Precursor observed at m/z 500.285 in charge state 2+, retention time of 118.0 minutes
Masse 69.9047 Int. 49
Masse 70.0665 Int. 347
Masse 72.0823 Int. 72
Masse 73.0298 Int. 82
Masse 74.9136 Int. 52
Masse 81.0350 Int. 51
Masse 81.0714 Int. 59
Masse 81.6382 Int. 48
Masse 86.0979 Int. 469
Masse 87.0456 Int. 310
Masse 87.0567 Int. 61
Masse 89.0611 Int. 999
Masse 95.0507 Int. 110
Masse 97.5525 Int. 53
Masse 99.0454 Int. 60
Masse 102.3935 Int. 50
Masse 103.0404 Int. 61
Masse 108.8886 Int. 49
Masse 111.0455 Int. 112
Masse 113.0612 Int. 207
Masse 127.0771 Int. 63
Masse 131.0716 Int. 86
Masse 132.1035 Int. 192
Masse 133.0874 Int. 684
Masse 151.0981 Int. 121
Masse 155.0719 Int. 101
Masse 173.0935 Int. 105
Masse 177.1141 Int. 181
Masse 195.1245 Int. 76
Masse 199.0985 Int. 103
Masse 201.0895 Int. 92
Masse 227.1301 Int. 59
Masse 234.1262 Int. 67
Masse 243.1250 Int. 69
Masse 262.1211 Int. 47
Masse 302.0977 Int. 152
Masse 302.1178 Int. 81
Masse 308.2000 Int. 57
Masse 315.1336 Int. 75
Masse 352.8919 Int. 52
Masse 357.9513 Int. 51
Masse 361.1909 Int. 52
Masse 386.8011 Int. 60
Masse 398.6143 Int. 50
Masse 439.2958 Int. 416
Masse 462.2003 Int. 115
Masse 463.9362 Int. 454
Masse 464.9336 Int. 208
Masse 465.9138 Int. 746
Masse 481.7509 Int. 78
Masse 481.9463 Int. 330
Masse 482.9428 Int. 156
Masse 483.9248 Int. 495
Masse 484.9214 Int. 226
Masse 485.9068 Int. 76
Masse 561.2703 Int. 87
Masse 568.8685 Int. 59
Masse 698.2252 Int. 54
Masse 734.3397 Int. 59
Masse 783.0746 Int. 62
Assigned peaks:
mz,ion
132.1035,y(1)
439.2958,y(4)
201.0895,b(2)
315.1336,b(3)
462.2003,b(4)
561.2703,b(5)
173.0935,a(2)
308.2000,int. PPL
361.1909,int. NFV
70.0665,immonium P
72.0823,immonium V
86.0979,immonium L/I
87.0567,immonium N
Best match: AENFVPPLL (high)
Mods: none | Monoisotopic mass: 998.5437 Da | Bond coverage: 5 of 8 | Precursor neutral mass: 998.555 Da | Stretches of unproven order: A1-E2, P6-L8

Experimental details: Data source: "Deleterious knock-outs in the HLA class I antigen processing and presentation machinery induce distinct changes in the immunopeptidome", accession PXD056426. The sample was taken from Homo sapiens. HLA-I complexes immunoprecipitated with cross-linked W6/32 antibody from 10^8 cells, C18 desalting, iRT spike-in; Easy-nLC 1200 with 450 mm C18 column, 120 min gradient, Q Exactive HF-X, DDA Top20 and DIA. Recorded for this sample: strain: HAP1; material: cultured cells; extract: HLA class I immunopeptides (W6/32 immunoprecipitation). Peptides analyzed as is, no protease digest. Precursor fragmentation: HCD.